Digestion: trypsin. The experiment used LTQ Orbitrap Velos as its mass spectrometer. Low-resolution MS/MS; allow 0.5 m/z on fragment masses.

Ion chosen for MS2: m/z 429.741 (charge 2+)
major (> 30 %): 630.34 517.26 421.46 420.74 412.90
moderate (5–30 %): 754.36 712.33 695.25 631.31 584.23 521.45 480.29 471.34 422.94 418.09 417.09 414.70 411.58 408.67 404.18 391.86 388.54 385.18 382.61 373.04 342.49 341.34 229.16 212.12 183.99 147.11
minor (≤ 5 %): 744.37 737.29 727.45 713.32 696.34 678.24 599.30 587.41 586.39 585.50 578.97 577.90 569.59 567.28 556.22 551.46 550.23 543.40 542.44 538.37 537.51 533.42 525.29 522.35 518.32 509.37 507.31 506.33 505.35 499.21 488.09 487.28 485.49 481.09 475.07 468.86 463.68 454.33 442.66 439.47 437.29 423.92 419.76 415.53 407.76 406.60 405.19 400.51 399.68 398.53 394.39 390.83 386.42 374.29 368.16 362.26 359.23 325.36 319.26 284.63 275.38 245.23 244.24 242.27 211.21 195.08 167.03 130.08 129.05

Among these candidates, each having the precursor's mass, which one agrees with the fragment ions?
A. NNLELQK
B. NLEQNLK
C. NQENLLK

Selected: A, NNLELQK. Matches among the b and y ions: 12 for A, 8 for B and 7 for C.

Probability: 0.90
Explained peaks: 147.11 y1, 212.12 b2-NH3, 229.16 b2, 342.49 b3, 373.04 y6 2+, 388.54 y3, 420.74 precursor-H2O 2+, 471.34 b4, 517.26 y4, 518.32 y4 iso1, 567.28 b5-NH3, 630.34 y5, 631.31 y5 iso1, 695.25 b6-NH3, 696.34 b6-NH3 iso1, 712.33 b6, 713.32 b6 iso1, 744.37 y6